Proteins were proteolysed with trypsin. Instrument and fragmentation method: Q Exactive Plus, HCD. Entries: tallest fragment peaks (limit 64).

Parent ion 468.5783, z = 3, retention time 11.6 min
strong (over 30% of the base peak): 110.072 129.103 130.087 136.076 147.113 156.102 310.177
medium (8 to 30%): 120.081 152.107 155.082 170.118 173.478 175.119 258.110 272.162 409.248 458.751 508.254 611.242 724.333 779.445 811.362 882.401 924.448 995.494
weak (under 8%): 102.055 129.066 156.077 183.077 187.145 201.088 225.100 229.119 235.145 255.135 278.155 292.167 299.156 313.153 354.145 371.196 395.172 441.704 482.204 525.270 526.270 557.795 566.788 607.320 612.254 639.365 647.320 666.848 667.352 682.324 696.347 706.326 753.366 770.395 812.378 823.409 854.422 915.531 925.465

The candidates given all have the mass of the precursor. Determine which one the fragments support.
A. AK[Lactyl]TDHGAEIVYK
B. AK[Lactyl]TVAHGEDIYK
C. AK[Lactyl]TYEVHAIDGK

Option A.

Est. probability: 0.90
Peak assignments:
102.055 imm. E
110.072 imm. H
129.066 internal-GA
129.103 y1-18
130.087 y1-17
136.076 imm. Y
147.113 y1
183.077 internal-AE-18
201.088 internal-AE
255.135 b2-17
258.110 internal-GAE
272.162 b2
292.167 y2-18
310.177 y2
313.153 b5^2
354.145 internal-TDH
371.196 internal-GAEI
395.172 internal-HGAE
409.248 y3
441.704 b8^2
458.751 y8^2
566.788 y10^2
666.848 y11^2
667.352 y11^2 13C
682.324 b6
753.366 b7
779.445 y7
882.401 b8
995.494 b9